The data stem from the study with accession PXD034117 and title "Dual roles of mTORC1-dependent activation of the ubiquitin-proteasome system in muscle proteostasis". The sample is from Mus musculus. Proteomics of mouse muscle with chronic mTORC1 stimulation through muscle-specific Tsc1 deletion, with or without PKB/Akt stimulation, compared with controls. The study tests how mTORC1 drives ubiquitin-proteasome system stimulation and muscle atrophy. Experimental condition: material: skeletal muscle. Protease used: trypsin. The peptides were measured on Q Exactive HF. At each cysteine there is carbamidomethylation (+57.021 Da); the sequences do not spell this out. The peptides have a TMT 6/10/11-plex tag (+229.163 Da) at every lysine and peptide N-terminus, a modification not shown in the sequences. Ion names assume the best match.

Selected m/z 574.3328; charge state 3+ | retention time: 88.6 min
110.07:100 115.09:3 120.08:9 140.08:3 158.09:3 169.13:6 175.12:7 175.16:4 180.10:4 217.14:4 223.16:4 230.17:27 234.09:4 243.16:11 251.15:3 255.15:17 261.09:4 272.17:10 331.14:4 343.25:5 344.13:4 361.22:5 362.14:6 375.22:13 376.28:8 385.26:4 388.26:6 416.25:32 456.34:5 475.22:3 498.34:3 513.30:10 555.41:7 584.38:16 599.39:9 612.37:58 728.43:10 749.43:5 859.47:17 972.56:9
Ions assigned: 175.12 (y1+) | 272.17 (y2+) | 385.26 (y3+) | 498.34 (y4+) | 599.39 (y5+) | 728.43 (y6+) | 859.47 (y7+) | 972.56 (y8+) | 416.25 (b1+) | 513.30 (b2+) | 612.37 (b3+) | 749.43 (b4+) | 375.22 (b4++) | 158.09 (y1-NH3+) | 255.15 (y2-NH3+) | 388.26 (a1+) | 584.38 (a3+) | 223.16 (internal HL-CO) | 251.15 (internal HL) | 261.09 (internal ME) | 344.13 (internal MET-H2O) | 362.14 (internal MET) | 475.22 (internal LMET) | 110.07 (Imm-H) | 230.17 (tag ion)
Best candidate: WPVHLMETLLPR 0.99
Modified residues: only the fixed ones; Precursor error: +4.0 ppm; Bonds covered: 11 of 11; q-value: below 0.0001; Protein: Glycogen phosphorylase, muscle form (Pygm, Q9WUB3); Observed mass: 1719.977 Da